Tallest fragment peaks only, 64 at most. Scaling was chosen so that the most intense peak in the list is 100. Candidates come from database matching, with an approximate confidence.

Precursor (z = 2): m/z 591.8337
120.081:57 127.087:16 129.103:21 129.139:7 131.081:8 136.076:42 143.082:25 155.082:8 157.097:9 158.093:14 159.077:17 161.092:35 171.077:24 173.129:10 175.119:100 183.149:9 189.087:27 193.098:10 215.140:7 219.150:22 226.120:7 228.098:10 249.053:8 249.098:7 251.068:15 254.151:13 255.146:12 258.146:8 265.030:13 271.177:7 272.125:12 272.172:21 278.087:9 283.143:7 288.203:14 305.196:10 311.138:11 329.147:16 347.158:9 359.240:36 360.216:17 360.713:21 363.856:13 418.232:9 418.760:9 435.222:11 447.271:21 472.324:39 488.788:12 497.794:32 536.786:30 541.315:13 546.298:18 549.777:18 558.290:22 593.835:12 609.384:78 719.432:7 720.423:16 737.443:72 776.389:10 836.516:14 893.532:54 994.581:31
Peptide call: TSTGVQHLALR (prob. 99%)
Modifications: none
Molecular formula: C50H87N17O16
Calculated monoisotopic mass: 1181.6517 Da
Error: +1.0 ppm
Matched intensity: 60%
Backbone bonds with an ion: 10 of 10
Protein's organism: Salpingoeca rosetta
Peak annotations: 175.119: y1 | 609.384: y5 | 737.443: y6 | 893.532: y8 | 472.324: y4 | 359.240: y3 | 161.092: a2 | 497.794: y9 2+ | 994.581: y9 | 189.087: b2 | 171.077: b2-H2O | 360.713: y6-NH3 2+ | 129.103: internal-GV-CO | 447.271: y8 2+ | 159.077: internal-TG | 329.147: b4-H2O | 720.423: y6-NH3 | 836.516: y7 | 288.203: y2 | 158.093: y1-NH3 | 541.315: y10 2+ | 272.125: b3-H2O | 488.788: y9-H2O 2+ | 305.196: y5 2+ | 347.158: b4 | 418.760: y7 2+ | 157.097: internal-GV | 258.146: internal-TGV | 131.081: internal-TG-CO | 271.177: y2-NH3

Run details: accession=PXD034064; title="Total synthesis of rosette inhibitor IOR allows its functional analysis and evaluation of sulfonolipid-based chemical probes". Proteins were digested with trypsin.